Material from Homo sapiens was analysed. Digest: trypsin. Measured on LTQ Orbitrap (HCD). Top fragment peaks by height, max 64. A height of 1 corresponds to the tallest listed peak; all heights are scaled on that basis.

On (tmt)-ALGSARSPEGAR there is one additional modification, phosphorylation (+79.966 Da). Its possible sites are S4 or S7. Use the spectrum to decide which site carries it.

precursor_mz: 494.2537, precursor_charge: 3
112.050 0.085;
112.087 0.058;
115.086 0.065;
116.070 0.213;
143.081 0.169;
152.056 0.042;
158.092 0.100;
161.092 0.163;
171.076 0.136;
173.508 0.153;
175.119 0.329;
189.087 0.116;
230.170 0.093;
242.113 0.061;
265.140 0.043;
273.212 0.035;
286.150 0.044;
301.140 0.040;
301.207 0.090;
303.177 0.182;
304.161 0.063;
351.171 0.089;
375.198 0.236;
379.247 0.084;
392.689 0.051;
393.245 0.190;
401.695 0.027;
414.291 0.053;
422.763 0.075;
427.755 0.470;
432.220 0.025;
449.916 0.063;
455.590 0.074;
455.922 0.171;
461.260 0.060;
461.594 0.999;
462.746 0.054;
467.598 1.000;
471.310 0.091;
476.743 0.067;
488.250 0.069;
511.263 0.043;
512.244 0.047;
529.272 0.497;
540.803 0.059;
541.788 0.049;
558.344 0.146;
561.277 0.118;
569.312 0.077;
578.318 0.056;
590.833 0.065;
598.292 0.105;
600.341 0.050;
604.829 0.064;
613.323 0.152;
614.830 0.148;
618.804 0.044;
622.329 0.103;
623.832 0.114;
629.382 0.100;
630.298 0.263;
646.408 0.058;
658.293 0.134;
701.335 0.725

The modification sits at S7, so the peptide is (tmt)-ALGSARS(ph)PEGAR. Looking at b6(2+) at 393.245, b4 at 558.344 and b5 at 629.382, the match is with S7, not with S4.

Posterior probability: 99%
Interpreted peaks: y1 at 175.119 | y3 at 303.177 | y4 at 432.220 | y5 at 529.272 | y5(2+) at 265.140 | b1 at 301.207 | b2 at 414.291 | b3 at 471.310 | b4 at 558.344 | b5 at 629.382 | b6(2+) at 393.245 | b7(2+) at 476.743 | y1-17 at 158.092 | y3-17 at 286.150 | y5-18 at 511.263 | y5-17 at 512.244 | y6-98 at 598.292 | y11-98(2+) at 541.788 | b7-98(2+) at 427.755 | b9-98(2+) at 540.803 | b10-98(2+) at 569.312 | b11-98(2+) at 604.829 | a1 at 273.212 | p-98(3+) at 461.594 | p-18(3+) at 488.250 | imm R-17 at 112.087 | intact tag at 230.170